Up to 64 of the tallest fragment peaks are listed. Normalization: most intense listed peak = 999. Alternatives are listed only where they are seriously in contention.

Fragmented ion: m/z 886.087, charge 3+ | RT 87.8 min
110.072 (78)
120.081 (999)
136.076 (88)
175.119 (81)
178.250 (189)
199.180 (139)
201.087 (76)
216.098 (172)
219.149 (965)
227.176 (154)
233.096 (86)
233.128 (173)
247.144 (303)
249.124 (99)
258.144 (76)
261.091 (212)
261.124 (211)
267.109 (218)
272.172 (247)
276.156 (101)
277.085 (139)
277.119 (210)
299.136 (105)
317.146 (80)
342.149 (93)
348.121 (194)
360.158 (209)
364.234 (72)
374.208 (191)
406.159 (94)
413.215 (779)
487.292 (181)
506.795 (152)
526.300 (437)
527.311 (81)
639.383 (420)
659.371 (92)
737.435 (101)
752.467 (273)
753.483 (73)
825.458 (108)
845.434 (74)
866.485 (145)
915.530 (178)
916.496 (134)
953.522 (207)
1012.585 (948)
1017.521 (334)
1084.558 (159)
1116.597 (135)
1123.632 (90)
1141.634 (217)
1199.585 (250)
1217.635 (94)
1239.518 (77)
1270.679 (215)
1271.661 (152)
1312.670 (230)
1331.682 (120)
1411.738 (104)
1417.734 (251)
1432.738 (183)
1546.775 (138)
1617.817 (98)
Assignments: y2+ (276.16); y3+ (413.22); y4+ (526.30); y5+ (639.38); y6+ (752.47); y7+ (915.53); y8+ (1012.59); y8++ (506.80); y9+ (1141.63); y10+ (1270.68); y11+ (1417.73); y12+ (1546.78); y13+ (1617.82); b2+ (247.14); b11+ (1239.52); y2-H2O+ (258.14); a2+ (219.15); internal IL-CO (199.18); internal EA (201.09); internal TN (216.10); internal IL (227.18); internal PY-CO (233.13); internal EF-CO (249.12); internal PY (261.12); internal HE (267.11); internal M(+15.99)E (277.09); internal EF (277.12); internal TNT-H2O (299.14); internal TNT (317.15); internal EAM(+15.99) (348.12); internal LIH (364.23); internal PYI (374.21); internal EFE (406.16); internal PYIL (487.29); internal PYILIH (737.44); imm. H (110.07); imm. F (120.08); imm. Y (136.08)
First choice: FVTNTEAM(+15.99)EAEFEEPYILIHEK
Chance of being right: 99%
Competing matches: n/a
Modifications: oxidation on M8
Calculated monoisotopic mass: 2655.2414 Da
Intensity explained: 71%
Bonds covered: 13 of 21
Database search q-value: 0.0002
Observed mass: 2655.239 Da
Peptide ends: one end was not made by the enzyme

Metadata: The sample is from Moorella thermoacetica ATCC 39073. Digestion enzyme: trypsin. Spectra were acquired by HCD fragmentation; the instrument was Orbitrap Fusion Lumos.